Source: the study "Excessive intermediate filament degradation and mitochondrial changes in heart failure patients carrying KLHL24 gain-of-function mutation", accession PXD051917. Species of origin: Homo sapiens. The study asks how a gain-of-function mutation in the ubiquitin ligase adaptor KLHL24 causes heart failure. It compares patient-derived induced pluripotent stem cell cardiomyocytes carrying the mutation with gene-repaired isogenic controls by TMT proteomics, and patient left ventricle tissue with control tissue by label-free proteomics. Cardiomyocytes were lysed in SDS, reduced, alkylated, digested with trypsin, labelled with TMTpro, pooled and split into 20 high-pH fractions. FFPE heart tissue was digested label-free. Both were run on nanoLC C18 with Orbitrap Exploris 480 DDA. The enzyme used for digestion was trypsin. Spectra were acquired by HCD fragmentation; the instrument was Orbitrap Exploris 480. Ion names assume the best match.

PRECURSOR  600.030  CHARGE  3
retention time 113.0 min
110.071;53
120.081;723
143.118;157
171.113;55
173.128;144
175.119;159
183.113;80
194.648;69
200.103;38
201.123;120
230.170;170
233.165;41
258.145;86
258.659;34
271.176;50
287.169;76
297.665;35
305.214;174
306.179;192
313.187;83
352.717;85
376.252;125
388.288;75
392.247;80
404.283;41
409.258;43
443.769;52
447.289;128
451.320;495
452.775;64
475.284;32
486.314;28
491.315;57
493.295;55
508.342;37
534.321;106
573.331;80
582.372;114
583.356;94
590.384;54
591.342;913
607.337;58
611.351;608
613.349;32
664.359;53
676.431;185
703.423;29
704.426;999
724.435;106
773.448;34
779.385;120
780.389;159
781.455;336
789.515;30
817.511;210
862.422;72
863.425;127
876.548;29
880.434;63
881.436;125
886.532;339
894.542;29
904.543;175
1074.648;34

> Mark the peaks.
143.118 [internal GL-CO], 171.113 [internal GL], 173.128 [internal LS-CO], 183.113 [internal LS-H2O], 201.123 [internal LS], 258.145 [internal SGL], 297.665 [y2-NH3^2+], 305.214 [tag ion], 306.179 [y2^2+], 376.252 [b1], 447.289 [b2], 451.320 [y1], 534.321 [b3], 573.331 [b4-H2O], 591.342 [b4], 611.351 [y2], 676.431 [a5], 704.426 [b5], 724.435 [y3], 781.455 [y4], 789.515 [a6], 817.511 [b6], 876.548 [a7], 886.532 [b7-H2O], 894.542 [y5], 904.543 [b7], 1074.648 [b9]

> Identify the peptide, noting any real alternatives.
(+304.21)-AASGLLSIGLC(+57.02)K(+304.21)
Posterior probability: 99%
Lower-ranked matches: none

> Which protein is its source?
Medium-chain acyl-CoA ligase ACSF2, mitochondrial (ACSF2, Q96CM8), residues 112 to 123.

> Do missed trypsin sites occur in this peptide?
None present.

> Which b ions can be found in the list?
b1, b2, b3, b4, b5, b6, b7 and b9.